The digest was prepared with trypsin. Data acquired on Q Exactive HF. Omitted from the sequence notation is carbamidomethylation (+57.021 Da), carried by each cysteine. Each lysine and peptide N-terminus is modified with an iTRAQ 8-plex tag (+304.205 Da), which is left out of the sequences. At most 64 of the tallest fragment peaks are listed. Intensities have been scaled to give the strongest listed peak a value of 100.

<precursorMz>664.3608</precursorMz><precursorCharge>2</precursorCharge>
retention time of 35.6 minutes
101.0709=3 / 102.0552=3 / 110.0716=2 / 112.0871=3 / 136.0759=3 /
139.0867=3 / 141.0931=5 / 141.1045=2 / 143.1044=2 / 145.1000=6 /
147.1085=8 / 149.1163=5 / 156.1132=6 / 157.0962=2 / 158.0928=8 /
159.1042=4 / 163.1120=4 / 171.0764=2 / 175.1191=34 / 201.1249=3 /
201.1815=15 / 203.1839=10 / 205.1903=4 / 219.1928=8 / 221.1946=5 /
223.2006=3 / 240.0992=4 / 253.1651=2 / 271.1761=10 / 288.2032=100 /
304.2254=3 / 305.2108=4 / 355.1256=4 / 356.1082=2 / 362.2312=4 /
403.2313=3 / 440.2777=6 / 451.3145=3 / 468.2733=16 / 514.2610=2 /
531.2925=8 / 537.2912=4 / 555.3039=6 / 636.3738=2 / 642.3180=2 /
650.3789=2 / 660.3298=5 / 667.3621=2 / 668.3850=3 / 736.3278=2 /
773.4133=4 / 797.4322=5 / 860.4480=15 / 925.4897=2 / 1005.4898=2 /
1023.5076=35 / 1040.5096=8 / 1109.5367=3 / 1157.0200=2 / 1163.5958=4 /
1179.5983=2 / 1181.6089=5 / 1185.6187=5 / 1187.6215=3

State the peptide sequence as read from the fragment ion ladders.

Precursor: m/z 664.3608; charge: 2+; neutral mass: 1326.707 Da.

y series, C-terminal end first, starting from the mass of water plus a proton (19.018):
y1 175.1191: +156.1013 = R
y2 288.2032: +113.0841 = L/I
y3 403.2313: +115.0281 = D
y4 531.2925: +128.0612 = Q
y5 660.3298: +129.0373 = E
y6 773.4133: +113.0835 = L/I
y7 860.4480: +87.0347 = S
Last y -> MH+ (whole peptide): 467.27 = Y with the terminal +304.21

Beginning at a proton (1.007), read the b ions from the N-terminus:
b1 468.2733: +467.2660 = Y with the terminal +304.21
b2 555.3039: +87.0306 = S
b3 668.3850: +113.0811 = L/I
b4 797.4322: +129.0472 = E
b5 925.4897: +128.0575 = Q
b6 1040.5096: +115.0199 = D
MH+ less water exceeds the last b ion by 269.19, corresponding to a gap, perhaps L/I + R

The spectrum is assigned to YSLEQDIR, calculated mass 1326.709 Da. Note that the steps do not separate L from I.

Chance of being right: 0.99
Ion assignments: 175.1191 [y1+] | 288.2032 [y2+] | 403.2313 [y3+] | 531.2925 [y4+] | 660.3298 [y5+] | 773.4133 [y6+] | 860.4480 [y7+] | 468.2733 [b1+] | 555.3039 [b2+] | 668.3850 [b3+] | 797.4322 [b4+] | 925.4897 [b5+] | 1040.5096 [b6+] | 158.0928 [y1-NH3+] | 271.1761 [y2-NH3+] | 514.2610 [y4-NH3+] | 642.3180 [y5-H2O+] | 537.2912 [b2-H2O+] | 650.3789 [b3-H2O+] | 1023.5076 [b6-NH3+] | 440.2777 [a1+] | 201.1249 [int. SL] | 101.0709 [imm. Q] | 102.0552 [imm. E] | 112.0871 [imm. R-NH3] | 136.0759 [imm. Y] | 305.2108 [intact tag]